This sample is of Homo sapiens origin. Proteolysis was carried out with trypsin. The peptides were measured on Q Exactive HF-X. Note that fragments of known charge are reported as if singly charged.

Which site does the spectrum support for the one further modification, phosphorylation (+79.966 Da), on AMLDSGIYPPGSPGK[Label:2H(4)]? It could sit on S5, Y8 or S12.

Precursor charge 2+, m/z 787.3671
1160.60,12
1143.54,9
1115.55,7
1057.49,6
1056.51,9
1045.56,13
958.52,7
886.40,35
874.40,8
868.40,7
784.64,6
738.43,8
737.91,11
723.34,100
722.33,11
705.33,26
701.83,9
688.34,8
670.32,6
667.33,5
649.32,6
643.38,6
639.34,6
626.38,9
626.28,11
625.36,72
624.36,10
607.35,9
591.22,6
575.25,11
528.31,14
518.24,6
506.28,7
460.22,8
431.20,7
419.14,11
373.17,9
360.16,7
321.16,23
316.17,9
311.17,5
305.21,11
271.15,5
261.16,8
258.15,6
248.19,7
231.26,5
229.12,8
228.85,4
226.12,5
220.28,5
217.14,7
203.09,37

Take y6 at 626.28 and y7 at 723.34: this evidence fits S12 and not Y8. A modification at S12 accounts for y6 at 626.28, y7 at 723.34 and y8 at 886.40, whereas one at S5 does not. The residue carrying it is S12: AMLDSGIYPPGS[Phospho]PGK[Label:2H(4)].

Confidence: 99%
Ion assignments:
- 305.21: y3 +PGK[Label:2H(4)]
- 626.28: y6 +PGS[Phospho]
- 723.34: y7 +P
- 886.40: y8 +Y
- 1056.51: y10 +GI
- 1143.54: y11 +S
- 203.09: b2 +AM
- 316.17: b3 +L
- 431.20: b4 +D
- 575.25: b6 +SG
- 688.34: b7 +I
- 528.31: y6-H3PO4
- 625.36: y7-H3PO4
- 705.33: y7-H2O
- 868.40: y8-H2O
- 958.52: y10-H3PO4
- 1045.56: y11-H3PO4
- 1160.60: y12-H3PO4
- 670.32: b7-H2O
- 229.12: int(LD)
- 258.15: int(SGI)
- 360.16: int(MLD)
- 373.17: int(LDSG)
- 419.14: int(PPGS[Phospho])